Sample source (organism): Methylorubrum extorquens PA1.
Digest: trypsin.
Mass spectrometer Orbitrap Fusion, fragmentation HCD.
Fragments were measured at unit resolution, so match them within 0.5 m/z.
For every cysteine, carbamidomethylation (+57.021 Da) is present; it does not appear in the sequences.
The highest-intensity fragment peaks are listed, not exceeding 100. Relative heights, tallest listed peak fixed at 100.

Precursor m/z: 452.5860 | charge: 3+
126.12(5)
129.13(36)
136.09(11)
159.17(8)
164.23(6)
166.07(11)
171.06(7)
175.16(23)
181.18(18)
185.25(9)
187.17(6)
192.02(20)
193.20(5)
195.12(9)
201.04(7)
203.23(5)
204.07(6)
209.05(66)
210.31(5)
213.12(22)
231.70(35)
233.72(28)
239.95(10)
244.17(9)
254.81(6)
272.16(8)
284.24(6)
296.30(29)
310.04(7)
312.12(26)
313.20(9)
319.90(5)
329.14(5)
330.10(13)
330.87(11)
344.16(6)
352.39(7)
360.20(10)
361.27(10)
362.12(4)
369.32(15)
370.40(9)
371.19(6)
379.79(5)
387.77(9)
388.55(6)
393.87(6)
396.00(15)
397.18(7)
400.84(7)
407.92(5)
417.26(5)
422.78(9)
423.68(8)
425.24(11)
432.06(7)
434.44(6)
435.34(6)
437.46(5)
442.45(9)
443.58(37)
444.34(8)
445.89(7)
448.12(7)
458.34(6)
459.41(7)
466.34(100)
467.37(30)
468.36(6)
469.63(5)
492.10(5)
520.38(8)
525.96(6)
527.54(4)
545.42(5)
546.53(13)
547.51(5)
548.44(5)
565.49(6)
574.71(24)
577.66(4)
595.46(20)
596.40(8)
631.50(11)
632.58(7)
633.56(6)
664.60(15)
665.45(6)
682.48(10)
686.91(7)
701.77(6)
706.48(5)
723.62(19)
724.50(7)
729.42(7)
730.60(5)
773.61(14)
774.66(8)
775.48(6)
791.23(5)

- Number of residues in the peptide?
  A total of 12 residues.

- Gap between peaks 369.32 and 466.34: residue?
  Gap: 97.02 | Match: proline (P) | Residue mass: 97.05

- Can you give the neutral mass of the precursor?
  1354.736 Da, found by subtracting 1.00728 from the m/z and multiplying the difference by 3.

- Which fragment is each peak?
  175.16 → y1 +R
272.16 → y2 +P
369.32 → y3 +P
185.25 → y3^2+
466.34 → y4 +P
233.72 → y4^2+
595.46 → y5 +E
723.62 → y6 +K
574.71 → y10^2+
209.05 → b2 +AH
520.38 → b5 +PDV
181.18 → a2
467.37 → y4 isotope
596.40 → y5 isotope
724.50 → y6 isotope

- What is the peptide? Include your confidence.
  AHPDVLKEPPPR (confidence 99%)